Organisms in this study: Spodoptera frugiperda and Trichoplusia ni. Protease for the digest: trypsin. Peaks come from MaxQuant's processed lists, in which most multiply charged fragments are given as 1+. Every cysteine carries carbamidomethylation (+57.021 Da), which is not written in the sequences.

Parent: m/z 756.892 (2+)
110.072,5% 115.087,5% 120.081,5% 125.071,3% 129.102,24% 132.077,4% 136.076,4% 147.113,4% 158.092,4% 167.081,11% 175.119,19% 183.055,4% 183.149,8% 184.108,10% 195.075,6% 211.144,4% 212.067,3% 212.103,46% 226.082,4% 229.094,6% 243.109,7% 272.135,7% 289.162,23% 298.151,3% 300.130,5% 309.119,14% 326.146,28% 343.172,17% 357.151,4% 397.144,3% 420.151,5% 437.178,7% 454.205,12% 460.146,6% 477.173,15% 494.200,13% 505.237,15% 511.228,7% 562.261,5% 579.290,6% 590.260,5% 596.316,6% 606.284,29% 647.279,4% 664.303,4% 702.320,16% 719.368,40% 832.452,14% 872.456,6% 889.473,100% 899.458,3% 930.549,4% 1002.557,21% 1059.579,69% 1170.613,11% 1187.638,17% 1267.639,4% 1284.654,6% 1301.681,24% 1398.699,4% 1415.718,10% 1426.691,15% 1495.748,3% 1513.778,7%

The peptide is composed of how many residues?
Peptide length = 14 residues.

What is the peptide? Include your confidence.
PNNQGIGILTSENR 99%

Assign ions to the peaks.
158.09 = y_1-NH3; 175.12 = y_1; 184.11 = a_2; 195.08 = b_2-NH3; 212.10 = b_2; 229.09 = internal-NN; 243.11 = internal-NQ; 272.14 = y_2-NH3; 289.16 = y_2; 298.15 = a_3; 300.13 = internal-NQG; 309.12 = b_3-NH3; 326.15 = b_3; 357.15 = internal-NNQ; 437.18 = b_4-NH3; 454.21 = b_4; 494.20 = b_5-NH3; 505.24 = y_4; 511.23 = b_5; 606.28 = y_5; 664.30 = b_7-NH3; 719.37 = y_6; 832.45 = y_7; 889.47 = y_8; 1002.56 = y_9; 1059.58 = y_10; 1170.61 = y_11-NH3; 1187.64 = y_11; 1284.65 = y_12-NH3; 1301.68 = y_12; 1398.70 = y_13-NH3; 1415.72 = y_13

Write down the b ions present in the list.
b2, b3, b4 and b5.

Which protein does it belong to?
SFRICE_008279 (SFRICE_008279, A0A2H1WYU6, Spodoptera frugiperda), residues 262 to 275; number of other genes with the same peptide: 1.